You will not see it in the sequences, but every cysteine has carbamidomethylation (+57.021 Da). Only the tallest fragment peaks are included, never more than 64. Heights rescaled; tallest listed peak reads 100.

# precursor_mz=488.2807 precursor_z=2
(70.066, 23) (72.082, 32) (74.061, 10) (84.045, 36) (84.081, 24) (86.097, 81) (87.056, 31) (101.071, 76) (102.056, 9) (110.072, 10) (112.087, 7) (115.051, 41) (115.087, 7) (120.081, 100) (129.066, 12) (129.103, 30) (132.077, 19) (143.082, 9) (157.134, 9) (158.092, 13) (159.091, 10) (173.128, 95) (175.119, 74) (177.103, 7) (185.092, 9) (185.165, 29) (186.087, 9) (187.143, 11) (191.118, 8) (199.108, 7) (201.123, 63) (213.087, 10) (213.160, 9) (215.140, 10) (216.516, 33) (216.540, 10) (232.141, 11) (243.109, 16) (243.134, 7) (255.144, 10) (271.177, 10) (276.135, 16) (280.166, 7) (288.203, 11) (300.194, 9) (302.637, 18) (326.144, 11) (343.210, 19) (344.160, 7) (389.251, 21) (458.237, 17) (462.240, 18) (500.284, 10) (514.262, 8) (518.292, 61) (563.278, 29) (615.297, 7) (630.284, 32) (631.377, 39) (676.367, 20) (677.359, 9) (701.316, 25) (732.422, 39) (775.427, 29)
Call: TVVITTEGR
Match probability: 90%
Modifications: none
Bond coverage: 5 of 8
Source protein: LIN 24 Twenty four Like family member (EmuJ_000170700, A0A087VZN7)
Species: Echinococcus multilocularis
Stretches of unproven order: T1-V2, T5-E7
What each peak is: 72.082 V immonium; 74.061 a1; 84.045 E-H2O immonium; 86.097 L/I immonium; 102.056 E immonium; 112.087 R-NH3 immonium; 158.092 y1-NH3; 173.128 a2; 175.119 y1; 201.123 b2; 232.141 y2; 300.194 b3; 344.160 y3-NH3; 563.278 y5; 676.367 y6; 775.427 y7
Looks chimeric with: GGQTIETIR (2+, m/z 487.77): 115.051 b2; 243.109 b3; 288.203 y2; 389.251 y3; 518.292 y4; 631.377 y5; 732.422 y6

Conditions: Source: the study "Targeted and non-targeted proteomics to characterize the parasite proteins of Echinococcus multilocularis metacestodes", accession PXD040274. Species sampled: Echinococcus multilocularis. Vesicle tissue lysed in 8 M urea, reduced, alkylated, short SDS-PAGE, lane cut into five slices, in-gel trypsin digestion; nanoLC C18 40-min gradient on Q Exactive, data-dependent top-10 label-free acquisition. Experimental condition: material: metacestode vesicle tissue; method: nanoLC C18, Q Exactive, data-dependent label-free. Protein digestion was performed with trypsin. Fragmentation method: HCD.